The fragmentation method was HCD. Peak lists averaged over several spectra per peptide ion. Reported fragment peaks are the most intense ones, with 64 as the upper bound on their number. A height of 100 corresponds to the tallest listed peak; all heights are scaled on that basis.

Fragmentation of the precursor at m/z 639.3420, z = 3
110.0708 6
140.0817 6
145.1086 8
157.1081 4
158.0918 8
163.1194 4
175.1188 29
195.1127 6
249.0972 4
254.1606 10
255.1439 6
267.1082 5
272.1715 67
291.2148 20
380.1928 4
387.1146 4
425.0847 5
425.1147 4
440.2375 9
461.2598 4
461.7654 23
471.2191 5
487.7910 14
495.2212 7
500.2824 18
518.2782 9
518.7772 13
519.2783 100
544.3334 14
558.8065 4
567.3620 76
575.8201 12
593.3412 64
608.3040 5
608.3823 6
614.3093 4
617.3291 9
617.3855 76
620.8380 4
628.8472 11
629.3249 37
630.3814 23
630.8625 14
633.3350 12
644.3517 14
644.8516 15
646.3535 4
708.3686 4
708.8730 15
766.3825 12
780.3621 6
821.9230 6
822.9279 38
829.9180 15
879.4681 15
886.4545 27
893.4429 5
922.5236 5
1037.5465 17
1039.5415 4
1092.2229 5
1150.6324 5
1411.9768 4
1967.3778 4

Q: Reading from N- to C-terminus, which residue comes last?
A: R (arginine).

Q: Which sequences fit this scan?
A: [iTRAQ4plex]-LYNK[iTRAQ4plex]DDIHEVEPR (99%)

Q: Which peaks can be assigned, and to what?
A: imm. H 110.0708, whole tag 145.1086, y_1-H2O 157.1081, y_1-NH3 158.0918, y_1 175.1188, internal-HE-H2O 249.0972, y_2-H2O 254.1606, y_2-NH3 255.1439, internal-HE 267.1082, y_2 272.1715, internal-IHE 380.1928, y_7++ 440.2375, b_5++ 461.7654, internal-DIHE 495.2212, y_4 500.2824, b_3-NH3 518.2782, b_6++ 519.2783, b_7++ 575.8201, y_5 629.3249, parent-H2O+++ 633.3350, b_8++ 644.3517, b_8++ 13C 644.8516, b_9++ 708.8730, y_6 766.3825, b_11++ 822.9279, y_12++ 829.9180, y_7 879.4681, b_5 922.5236, b_6 1037.5465, b_7 1150.6324